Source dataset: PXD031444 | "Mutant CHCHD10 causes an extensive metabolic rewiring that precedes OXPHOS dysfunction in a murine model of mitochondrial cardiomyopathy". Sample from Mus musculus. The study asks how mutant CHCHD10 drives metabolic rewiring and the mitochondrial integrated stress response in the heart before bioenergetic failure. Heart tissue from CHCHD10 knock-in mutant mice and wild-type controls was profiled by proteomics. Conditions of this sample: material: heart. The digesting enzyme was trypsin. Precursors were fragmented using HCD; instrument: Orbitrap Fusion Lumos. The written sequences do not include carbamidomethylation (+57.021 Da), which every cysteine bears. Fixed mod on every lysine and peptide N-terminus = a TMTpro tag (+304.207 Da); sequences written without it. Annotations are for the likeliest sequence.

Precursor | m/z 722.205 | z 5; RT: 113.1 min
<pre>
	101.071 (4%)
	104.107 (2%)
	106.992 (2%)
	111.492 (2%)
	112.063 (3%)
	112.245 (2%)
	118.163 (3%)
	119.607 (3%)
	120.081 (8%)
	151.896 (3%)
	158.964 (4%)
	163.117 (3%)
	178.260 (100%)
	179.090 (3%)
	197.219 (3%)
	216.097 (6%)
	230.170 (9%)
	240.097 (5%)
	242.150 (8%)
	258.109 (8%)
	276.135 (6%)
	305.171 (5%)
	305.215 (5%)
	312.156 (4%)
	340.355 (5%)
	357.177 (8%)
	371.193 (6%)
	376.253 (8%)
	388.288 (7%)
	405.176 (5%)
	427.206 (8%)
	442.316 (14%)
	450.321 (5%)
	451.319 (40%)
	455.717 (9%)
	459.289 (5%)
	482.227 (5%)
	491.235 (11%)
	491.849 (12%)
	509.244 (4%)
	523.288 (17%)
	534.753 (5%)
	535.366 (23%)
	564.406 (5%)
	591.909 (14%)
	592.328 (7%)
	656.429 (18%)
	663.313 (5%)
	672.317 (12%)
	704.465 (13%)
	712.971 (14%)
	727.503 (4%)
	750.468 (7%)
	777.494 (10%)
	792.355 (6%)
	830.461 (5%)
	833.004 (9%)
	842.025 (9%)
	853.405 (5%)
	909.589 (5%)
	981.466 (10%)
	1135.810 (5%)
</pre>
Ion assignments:
451.319 y1
442.316 y2²⁺
491.849 y3²⁺
535.366 y4²⁺
591.909 y5²⁺
656.429 y6²⁺
712.971 y7²⁺
777.494 y8²⁺
376.253 b1
523.288 b2
853.405 b5
981.466 b7
704.465 y7-NH3²⁺
833.004 y9-NH3²⁺
459.289 b2-CH4SO
216.097 internal-GAS
357.177 internal-QEV
371.193 internal-LQE
405.176 internal-FQE
101.071 imm. Q
120.081 imm. F
305.215 tag ion
Proposed peptide: AM(ox)SQDGASQFQEVILQELELSVKK
Match confidence: secure
Modified residues: oxidation on M2
Molecular formula: C140[13C]21H267N33[15N]6O50S
Matched intensity: 45%
Bond coverage: 12 of 23
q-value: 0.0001
Organism: Mus musculus
Measured neutral mass: 3605.989 Da
Order taken from the database: S3-D5, G6-A7, S8-Q16